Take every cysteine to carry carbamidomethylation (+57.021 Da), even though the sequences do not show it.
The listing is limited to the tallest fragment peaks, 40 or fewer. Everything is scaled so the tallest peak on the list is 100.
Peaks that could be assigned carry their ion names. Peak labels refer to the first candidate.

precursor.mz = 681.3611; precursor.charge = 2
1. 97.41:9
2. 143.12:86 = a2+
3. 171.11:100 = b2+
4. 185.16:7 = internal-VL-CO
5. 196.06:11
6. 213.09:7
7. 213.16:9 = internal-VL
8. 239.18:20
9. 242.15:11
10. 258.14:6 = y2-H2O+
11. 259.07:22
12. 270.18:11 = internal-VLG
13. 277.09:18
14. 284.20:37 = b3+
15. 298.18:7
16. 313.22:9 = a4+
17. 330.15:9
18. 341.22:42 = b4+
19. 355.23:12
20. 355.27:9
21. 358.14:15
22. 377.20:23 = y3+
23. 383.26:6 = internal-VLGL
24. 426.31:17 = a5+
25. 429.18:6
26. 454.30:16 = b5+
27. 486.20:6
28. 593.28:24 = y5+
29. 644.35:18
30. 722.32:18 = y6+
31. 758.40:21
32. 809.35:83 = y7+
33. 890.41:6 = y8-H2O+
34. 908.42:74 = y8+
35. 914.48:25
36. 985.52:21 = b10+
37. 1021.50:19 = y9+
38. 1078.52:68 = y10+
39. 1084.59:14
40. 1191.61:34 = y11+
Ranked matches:
1. AVLGLVSESETEK: 0.99
Modifications: none
Intensity explained: 75%
Bonds covered: 8 of 12
Observed mass: 1360.708 Da
Residues whose order the peaks leave open: A1-V2, S9-E10, T11-K13
Likely interfering peptide: EM[+15.9949]VAGVNPCVIR [z=2] - b2+ 277.09, y5+ 644.35, y6+ 758.40, y8+ 914.48, y10+ 1084.59

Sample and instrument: The sample analysed here came from Glycine max. Sample conditions: material: seed (soy ingredient); extract: Tris-HCl urea DTT PVPP buffer, tryptic digest. The peptides result from digestion with trypsin. MS instrument: Q Exactive | fragmentation: HCD.